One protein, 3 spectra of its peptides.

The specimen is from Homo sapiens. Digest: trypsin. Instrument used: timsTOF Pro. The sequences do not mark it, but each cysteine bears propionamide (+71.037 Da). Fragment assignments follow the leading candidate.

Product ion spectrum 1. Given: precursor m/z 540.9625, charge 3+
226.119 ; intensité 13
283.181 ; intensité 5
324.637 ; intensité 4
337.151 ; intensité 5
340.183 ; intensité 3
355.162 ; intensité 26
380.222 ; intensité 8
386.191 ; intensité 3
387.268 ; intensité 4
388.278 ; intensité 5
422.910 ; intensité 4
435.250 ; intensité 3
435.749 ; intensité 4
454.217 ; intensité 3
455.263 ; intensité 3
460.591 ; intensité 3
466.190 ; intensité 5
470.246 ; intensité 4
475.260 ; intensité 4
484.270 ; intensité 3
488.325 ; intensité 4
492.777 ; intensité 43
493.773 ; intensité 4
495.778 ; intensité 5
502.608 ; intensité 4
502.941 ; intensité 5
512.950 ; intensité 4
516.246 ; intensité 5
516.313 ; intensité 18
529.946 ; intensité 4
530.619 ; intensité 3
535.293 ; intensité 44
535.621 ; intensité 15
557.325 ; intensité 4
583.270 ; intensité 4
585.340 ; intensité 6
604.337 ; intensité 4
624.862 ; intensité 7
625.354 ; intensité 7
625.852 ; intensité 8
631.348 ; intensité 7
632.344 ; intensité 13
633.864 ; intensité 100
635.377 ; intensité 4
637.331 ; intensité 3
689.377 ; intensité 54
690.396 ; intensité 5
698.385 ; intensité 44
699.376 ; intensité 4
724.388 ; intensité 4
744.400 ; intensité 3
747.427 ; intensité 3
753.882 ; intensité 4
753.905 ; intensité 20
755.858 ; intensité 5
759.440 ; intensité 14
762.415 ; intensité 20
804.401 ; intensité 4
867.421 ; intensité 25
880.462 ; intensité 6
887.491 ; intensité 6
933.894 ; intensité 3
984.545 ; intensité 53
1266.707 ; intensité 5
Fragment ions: b2 at 226.119, b3-H2O at 337.151, b3 at 355.162, y6(2+) at 380.222, y3 at 387.268, y11(3+) at 422.910, y7-H2O(2+) at 435.250, y8-NH3(2+) at 484.270, y8(2+) at 492.777, b9(2+) at 495.778, y4 at 516.313, precursor-NH3(3+) at 535.293, y10(2+) at 585.340, y11-H2O(2+) at 624.862, y11-NH3(2+) at 625.354, y11-NH3(2+) isotope at 625.852, y5 at 631.348, y11(2+) at 633.864, b6 at 637.331, y12-H2O(2+) at 689.377, y12(2+) at 698.385, y13-NH3(2+) at 753.905, y6 at 759.440, y13(2+) at 762.415, y7 at 887.491, y8 at 984.545, y11 at 1266.707
Possible identities:
- PQEPGKPQKDEVLR: 99%

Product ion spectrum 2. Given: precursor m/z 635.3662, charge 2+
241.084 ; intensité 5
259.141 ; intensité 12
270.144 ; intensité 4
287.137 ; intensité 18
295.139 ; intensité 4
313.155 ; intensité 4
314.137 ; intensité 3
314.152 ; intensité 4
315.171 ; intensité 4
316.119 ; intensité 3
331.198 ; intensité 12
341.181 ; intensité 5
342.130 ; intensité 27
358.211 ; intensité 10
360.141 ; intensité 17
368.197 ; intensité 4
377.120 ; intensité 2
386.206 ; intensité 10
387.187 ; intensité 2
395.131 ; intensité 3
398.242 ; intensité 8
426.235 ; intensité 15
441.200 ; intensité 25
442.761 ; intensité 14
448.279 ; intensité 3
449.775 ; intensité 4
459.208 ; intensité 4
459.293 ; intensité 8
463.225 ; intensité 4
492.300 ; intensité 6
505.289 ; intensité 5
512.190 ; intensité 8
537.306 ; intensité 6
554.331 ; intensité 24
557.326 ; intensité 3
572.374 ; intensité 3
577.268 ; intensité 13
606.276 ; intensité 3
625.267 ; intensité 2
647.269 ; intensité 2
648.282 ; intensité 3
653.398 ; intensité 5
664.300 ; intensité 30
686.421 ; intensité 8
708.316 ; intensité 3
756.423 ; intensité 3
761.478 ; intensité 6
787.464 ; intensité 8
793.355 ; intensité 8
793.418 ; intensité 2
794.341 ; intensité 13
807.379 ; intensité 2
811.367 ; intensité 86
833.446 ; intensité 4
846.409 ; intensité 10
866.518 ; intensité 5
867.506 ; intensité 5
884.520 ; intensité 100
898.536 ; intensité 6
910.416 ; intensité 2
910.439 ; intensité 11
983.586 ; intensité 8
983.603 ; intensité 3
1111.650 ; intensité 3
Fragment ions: a4 at 259.141, b4 at 287.137, y3 at 331.198, a5 at 358.211, b5-H2O at 368.197, b5 at 386.206, int(PTNL) at 426.235, y8(2+) at 442.761, y4 at 459.293, y9(2+) at 492.300, int(PTNLK) at 554.331, y5 at 572.374, y6 at 686.421, y7 at 787.464, b9-H2O at 793.418, y8-H2O at 866.518, y8-NH3 at 867.506, y8 at 884.520, y9 at 983.586, y11 at 1111.650
Possible identities:
- ASGAVPTNLKPSK: 99%

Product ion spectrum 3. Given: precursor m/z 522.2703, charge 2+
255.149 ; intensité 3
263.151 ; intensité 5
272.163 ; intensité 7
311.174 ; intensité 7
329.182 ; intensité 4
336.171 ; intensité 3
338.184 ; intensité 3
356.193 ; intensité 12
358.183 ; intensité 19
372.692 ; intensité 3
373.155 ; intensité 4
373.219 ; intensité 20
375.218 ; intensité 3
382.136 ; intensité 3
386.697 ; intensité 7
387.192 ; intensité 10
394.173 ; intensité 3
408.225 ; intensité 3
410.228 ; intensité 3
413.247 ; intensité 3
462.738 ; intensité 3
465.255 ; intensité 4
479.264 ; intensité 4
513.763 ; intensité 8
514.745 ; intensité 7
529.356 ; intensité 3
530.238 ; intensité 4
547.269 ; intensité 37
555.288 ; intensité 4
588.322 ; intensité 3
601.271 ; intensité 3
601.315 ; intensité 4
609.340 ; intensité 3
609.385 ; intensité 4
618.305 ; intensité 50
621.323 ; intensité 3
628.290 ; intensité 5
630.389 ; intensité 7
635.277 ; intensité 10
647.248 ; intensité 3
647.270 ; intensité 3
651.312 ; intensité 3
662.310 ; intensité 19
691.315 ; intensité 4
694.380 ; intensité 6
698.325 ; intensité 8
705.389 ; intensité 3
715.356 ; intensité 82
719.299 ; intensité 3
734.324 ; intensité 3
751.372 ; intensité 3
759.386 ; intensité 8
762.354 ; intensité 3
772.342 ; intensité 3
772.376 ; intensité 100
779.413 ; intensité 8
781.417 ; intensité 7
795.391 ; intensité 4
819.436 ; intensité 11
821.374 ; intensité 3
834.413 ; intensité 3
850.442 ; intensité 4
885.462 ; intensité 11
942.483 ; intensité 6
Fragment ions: b3 at 272.163, b4-H2O at 311.174, b4 at 329.182, y3-NH3 at 356.193, y6(2+) at 358.183, int(CPT) at 373.155, y3 at 373.219, y7(2+) at 386.697, b5-H2O at 408.225, y9-H2O(2+) at 462.738, b6-H2O at 479.264, y4-NH3 at 530.238, y4 at 547.269, y5-NH3 at 601.271, y5 at 618.305, y6-NH3 at 698.325, y6 at 715.356, y7 at 772.376, y8 at 885.462, y9 at 942.483
Possible identities:
- TGLGPACPTR: 99%

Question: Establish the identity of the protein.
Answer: Microtubule-associated protein 1A (MAP1A, P78559).